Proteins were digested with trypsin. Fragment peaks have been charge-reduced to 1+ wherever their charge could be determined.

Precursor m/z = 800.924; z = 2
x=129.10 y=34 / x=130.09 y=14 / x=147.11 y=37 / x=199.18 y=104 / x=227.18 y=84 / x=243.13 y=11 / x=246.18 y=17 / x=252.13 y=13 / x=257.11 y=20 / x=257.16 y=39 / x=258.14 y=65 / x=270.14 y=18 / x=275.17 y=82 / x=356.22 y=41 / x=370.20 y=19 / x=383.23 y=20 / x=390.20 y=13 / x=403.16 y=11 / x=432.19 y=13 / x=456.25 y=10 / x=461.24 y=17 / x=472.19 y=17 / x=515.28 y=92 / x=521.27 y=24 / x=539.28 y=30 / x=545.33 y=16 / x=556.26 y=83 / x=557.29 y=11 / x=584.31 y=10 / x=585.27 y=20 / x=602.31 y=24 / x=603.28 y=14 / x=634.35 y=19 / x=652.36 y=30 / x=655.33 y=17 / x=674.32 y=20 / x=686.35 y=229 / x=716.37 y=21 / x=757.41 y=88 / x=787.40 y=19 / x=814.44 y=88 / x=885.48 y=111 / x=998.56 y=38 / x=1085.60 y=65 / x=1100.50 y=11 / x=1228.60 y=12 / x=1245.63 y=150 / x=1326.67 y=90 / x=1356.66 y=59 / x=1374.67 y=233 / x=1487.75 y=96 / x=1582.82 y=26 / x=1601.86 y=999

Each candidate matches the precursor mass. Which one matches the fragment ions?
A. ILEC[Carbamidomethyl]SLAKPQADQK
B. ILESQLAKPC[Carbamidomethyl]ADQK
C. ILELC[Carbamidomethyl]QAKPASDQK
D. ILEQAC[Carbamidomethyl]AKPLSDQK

Final answer: A, ILEC[Carbamidomethyl]SLAKPQADQK. Match counts for b and y ions: 18 for A, 10 for B, 9 for C and 9 for D.

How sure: 99%
Ion assignments: 129.10 is y(1)-18, 130.09 is y(1)-17, 147.11 is y(1), 199.18 is a(2), 227.18 is b(2), 243.13 is int(LE), 257.16 is y(2)-18, 258.14 is y(2)-17, 275.17 is y(2), 356.22 is b(3), 390.20 is y(3), 403.16 is int(LEC[Carbamidomethyl]), 432.19 is int(C[Carbamidomethyl]SLA), 461.24 is y(4), 585.27 is b(5)-18, 603.28 is b(5), 655.33 is b(12)-17^2, 686.35 is y(6), 716.37 is b(6), 787.40 is b(7), 814.44 is y(7), 885.48 is y(8), 998.56 is y(9), 1085.60 is y(10), 1228.60 is y(11)-17, 1245.63 is y(11), 1326.67 is b(12), 1356.66 is y(12)-18, 1374.67 is y(12), 1487.75 is y(13)